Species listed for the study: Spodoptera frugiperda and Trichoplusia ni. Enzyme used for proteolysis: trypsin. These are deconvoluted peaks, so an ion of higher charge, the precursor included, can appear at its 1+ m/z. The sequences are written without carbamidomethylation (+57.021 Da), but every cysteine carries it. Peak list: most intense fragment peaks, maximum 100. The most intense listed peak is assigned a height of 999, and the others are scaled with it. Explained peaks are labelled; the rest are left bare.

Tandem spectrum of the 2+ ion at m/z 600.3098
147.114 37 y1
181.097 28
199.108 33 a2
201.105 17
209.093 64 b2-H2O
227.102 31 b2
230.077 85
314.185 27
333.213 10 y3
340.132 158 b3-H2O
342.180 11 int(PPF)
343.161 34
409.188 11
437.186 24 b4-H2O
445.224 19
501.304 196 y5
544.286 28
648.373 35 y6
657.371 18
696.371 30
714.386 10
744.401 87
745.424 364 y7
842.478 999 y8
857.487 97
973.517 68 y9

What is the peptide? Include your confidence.
EPMPPFPASVK - 99%

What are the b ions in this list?
b2.

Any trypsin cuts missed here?
No site was missed.